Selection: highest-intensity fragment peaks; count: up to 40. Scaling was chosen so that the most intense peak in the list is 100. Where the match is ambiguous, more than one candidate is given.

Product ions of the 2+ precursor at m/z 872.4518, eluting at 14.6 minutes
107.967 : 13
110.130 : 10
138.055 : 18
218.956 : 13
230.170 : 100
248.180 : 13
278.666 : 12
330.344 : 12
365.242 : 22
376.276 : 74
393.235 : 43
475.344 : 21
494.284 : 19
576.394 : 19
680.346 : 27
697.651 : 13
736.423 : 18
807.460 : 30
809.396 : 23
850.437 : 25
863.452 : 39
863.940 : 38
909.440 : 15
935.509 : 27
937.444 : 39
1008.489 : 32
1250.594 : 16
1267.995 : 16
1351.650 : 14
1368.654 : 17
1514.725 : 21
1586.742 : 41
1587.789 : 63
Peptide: [TMT6plex]-YTGEEQAC[Carbamidomethyl]TVK[TMT6plex]
ID confidence: firm
Modified residues: a TMT 6/10/11-plex tag on the N-terminus, carbamidomethylation on C8 and a TMT 6/10/11-plex tag on K11
Monoisotopic mass: 1742.8915 Da
Precursor mass error: -1.4 ppm
Bonds covered: 9 of 10
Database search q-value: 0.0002
Neutral mass: 1742.889 Da
Residues whose order the peaks leave open: G3-E4
Peaks accounted for:
107.967 : 13 = unknown
110.130 : 10 = unknown
138.055 : 18 = unknown
218.956 : 13 = unknown
230.170 : 100 = cleaved tag
248.180 : 13 = unknown
278.666 : 12 = unknown
330.344 : 12 = unknown
365.242 : 22 = a1
376.276 : 74 = y1
393.235 : 43 = b1
475.344 : 21 = y2
494.284 : 19 = b2
576.394 : 19 = y3
680.346 : 27 = b4
697.651 : 13 = unknown
736.423 : 18 = y4
807.460 : 30 = y5
809.396 : 23 = b5
850.437 : 25 = unknown
863.452 : 39 = precursor-H2O 2+
863.940 : 38 = precursor-NH3 2+
909.440 : 15 = unknown
935.509 : 27 = y6
937.444 : 39 = b6
1008.489 : 32 = b7
1250.594 : 16 = unknown
1267.995 : 16 = unknown
1351.650 : 14 = y10
1368.654 : 17 = b10
1514.725 : 21 = unknown
1586.742 : 41 = unknown
1587.789 : 63 = unknown

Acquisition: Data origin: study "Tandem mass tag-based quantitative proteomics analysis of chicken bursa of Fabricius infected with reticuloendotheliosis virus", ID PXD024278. This sample is of Gallus gallus origin. Sample conditions: strain: specific-pathogen-free chicken; material: bursa of Fabricius; fraction: 5. Proteolysis: trypsin. Fragment spectra were generated by HCD and measured on Q Exactive Plus.